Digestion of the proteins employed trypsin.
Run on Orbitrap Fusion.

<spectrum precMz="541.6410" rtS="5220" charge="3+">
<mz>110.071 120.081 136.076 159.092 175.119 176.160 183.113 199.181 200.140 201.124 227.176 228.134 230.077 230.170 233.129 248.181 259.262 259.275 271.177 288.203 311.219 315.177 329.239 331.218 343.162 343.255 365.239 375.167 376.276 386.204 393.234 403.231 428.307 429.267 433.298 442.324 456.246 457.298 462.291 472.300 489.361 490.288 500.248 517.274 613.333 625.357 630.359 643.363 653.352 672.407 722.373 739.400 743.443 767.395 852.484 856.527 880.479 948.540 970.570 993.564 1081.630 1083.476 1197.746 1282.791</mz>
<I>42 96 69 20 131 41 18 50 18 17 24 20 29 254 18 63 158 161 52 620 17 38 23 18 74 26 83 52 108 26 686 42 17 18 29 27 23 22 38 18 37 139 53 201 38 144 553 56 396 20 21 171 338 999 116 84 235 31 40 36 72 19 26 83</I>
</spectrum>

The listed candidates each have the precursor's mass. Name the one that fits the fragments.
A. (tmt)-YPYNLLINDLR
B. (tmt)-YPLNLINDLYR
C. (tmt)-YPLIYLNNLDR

(tmt)-YPYNLLINDLR, option A. Count of matched b and y ions: 14 for A, 3 for B and 5 for C.

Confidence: high, 99%
What each peak is:
136.08  Imm-Y
175.12  y1
199.18  internal LL-28
200.14  internal NL-28
227.18  internal LL
228.13  internal NL
230.08  internal ND
230.17  tag ion
271.18  y2-17
288.20  y2
343.16  internal IND
365.24  a1
375.17  internal PYN
386.20  y3-17
393.23  b1
403.23  y3
456.25  internal LIND
462.29  a2
490.29  b2
500.25  y4-17
517.27  y4
613.33  y5-17
625.36  a3
630.36  y5
653.35  b3
739.40  a4
743.44  y6
767.40  b4
852.48  a5
856.53  y7
880.48  b5
970.57  y8
993.56  b6